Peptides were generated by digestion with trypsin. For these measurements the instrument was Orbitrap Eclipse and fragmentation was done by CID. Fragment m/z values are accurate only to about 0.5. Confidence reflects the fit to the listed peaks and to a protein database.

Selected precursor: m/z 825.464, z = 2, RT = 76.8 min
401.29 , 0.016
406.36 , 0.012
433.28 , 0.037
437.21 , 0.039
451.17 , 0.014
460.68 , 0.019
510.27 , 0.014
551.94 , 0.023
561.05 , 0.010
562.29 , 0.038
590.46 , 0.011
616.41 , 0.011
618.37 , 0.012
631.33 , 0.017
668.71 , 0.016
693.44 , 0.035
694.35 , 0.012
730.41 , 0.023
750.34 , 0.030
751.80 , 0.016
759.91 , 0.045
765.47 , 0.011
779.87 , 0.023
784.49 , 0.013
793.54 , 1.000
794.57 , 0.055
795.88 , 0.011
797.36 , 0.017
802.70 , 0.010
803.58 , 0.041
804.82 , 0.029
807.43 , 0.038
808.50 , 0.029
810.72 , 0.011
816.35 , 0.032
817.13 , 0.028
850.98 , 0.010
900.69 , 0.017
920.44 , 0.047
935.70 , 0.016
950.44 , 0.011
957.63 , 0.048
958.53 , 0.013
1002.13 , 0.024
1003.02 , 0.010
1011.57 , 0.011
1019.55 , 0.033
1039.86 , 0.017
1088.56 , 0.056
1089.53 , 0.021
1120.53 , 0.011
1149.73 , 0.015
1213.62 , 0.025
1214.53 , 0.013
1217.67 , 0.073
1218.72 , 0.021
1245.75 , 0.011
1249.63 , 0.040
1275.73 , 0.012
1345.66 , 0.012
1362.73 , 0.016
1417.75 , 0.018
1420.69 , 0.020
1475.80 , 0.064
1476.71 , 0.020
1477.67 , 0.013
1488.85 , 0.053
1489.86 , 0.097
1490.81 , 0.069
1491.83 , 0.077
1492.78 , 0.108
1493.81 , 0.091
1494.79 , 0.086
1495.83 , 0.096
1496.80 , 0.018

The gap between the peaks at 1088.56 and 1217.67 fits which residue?
With a residue mass of 129.04, glutamate (E) matches the gap of 129.11.

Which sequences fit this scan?
(+304.21)-QEMGGIVTELIR
Probability: 99%

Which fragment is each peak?
730.41 y6; 957.63 y9; 1088.56 y10; 1217.67 y11; 433.28 b1; 562.29 b2; 693.44 b3; 750.34 b4; 807.43 b5; 920.44 b6; 1019.55 b7; 1249.63 b9; 1475.80 b11; 694.35 b3 isotope; 958.53 y9 isotope; 1089.53 y10 isotope; 1218.72 y11 isotope; 1476.71 b11 isotope

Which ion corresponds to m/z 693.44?
The peak at m/z 693.44 belongs to b3, i.e. the first 3 residues (QEM), charge 1+.

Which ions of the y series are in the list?
y6, y9, y10 and y11.

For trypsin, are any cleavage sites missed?
The peptide contains none.

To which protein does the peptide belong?
CD82 antigen (CD82, P27701), residues 115 to 126.